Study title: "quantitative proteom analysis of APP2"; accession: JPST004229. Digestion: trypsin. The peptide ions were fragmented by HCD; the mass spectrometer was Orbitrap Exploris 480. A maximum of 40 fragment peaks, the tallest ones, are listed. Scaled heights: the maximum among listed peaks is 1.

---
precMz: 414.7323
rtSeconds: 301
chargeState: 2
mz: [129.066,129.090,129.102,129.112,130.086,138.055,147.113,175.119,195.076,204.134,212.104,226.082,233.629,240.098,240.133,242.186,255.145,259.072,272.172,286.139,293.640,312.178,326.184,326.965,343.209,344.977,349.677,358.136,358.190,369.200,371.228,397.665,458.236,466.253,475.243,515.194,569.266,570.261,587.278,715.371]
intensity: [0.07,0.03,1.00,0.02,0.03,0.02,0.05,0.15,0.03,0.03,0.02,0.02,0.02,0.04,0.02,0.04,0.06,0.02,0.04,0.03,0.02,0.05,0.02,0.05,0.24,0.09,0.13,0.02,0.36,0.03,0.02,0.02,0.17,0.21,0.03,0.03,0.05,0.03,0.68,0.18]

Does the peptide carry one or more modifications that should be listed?
Nope.

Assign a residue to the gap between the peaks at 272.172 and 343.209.
Observed 71.037, residue mass 71.037, matched to alanine (A).

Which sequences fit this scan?
IKEDAPR
P(correct): 99%

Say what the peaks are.
175.119: y1 | 242.186: b2 | 255.145: y2-NH3 | 272.172: y2 | 326.184: y3-NH3 | 343.209: y3 | 349.677: y6-NH3++ | 358.190: y6++ | 371.228: b3 | 458.236: y4 | 569.266: y5-H2O | 587.278: y5 | 715.371: y6